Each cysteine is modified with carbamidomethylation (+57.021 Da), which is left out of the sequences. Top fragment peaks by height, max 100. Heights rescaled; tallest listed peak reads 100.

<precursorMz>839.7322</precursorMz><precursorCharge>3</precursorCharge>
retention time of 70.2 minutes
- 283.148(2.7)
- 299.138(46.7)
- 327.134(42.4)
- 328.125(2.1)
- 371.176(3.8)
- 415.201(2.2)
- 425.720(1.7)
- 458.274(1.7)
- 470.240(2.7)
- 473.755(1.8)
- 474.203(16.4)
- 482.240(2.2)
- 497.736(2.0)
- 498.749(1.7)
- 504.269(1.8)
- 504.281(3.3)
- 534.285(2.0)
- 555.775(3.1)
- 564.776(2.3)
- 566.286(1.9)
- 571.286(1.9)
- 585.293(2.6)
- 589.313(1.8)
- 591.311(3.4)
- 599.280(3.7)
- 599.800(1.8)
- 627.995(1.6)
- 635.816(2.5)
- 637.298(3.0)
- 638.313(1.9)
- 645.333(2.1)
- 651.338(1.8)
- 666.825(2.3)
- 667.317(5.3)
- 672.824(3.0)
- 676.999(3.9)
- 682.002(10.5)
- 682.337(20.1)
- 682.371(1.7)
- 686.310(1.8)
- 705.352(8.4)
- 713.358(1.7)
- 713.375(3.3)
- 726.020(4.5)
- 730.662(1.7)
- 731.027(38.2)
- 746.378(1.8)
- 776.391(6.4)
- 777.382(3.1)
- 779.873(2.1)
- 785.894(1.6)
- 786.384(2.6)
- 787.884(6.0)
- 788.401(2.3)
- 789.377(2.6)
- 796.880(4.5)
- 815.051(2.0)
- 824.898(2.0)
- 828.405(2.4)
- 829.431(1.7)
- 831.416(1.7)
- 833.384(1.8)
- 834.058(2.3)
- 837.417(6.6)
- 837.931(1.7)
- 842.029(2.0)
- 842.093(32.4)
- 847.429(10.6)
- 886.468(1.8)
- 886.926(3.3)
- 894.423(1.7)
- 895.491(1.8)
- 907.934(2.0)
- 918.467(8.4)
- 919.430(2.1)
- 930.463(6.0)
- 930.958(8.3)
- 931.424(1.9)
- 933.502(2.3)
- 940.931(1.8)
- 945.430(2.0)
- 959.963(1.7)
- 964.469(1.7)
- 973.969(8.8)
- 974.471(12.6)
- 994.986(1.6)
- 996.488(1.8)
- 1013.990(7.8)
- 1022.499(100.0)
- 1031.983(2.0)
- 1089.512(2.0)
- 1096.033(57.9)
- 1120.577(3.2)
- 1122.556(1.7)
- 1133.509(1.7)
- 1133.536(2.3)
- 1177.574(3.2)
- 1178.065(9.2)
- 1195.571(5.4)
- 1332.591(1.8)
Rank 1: no reliable match
Precursor neutral mass: 2516.175 Da

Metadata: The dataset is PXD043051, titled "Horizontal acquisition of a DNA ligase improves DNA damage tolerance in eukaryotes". The sample was obtained from Adineta vaga. The peptides come from proteins digested with trypsin. Measurements were performed with timsTOF Pro as the instrument.